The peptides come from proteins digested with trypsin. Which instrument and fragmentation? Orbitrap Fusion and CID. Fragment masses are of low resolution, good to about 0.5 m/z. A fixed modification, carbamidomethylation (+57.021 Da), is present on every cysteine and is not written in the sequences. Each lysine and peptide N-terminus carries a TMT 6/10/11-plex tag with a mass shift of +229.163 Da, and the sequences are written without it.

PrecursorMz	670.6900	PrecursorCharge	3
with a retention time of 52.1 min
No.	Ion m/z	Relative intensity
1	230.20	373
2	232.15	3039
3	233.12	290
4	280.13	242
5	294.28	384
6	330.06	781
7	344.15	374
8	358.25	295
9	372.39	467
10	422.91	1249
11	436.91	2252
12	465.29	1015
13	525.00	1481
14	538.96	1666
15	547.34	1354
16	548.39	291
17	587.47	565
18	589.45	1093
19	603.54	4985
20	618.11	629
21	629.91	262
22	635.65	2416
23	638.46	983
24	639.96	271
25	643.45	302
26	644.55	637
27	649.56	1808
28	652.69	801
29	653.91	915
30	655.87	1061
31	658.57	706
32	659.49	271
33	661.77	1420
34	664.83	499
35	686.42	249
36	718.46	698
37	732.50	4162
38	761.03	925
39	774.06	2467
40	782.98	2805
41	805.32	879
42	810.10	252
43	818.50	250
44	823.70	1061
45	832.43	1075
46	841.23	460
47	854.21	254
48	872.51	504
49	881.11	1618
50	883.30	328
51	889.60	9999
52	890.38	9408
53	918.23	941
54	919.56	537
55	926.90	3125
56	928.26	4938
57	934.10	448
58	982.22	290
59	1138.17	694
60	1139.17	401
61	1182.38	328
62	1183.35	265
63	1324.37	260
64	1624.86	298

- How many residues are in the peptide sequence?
  Peptide length = 14 residues.

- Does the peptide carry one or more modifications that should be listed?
  Modifications to report: none.

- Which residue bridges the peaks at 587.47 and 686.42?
  Observed difference: 98.95. Matching residue: valine (V). Residue mass: 99.07.

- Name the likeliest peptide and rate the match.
  KVGEGFEEETVDGR
Reliability: very high, 99%

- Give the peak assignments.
  232.15 [y2+] | 294.28 [b1++] | 372.39 [b3++] | 436.91 [b4++] | 465.29 [b5++] | 538.96 [b6++] | 547.34 [y5+] | 548.39 [y5+ M+1] | 587.47 [b1+] | 603.54 [b7++] | 653.91 [y12-H2O++] | 658.57 [a2+] | 664.83 [parent-H2O+++] | 686.42 [b2+] | 732.50 [b9++] | 774.06 [b10-H2O++] | 782.98 [b10++] | 805.32 [y7+] | 823.70 [b11-H2O++] | 832.43 [b11++] | 872.51 [b4+] | 881.11 [b12-H2O++] | 889.60 [b12++] | 918.23 [b13++] | 1324.37 [y12+]

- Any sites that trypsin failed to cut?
  1, on the C-terminal side of K1.

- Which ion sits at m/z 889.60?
  The peak at m/z 889.60 is the ion b12++, which here means the first 12 residues (KVGEGFEEETVD), charge 2+.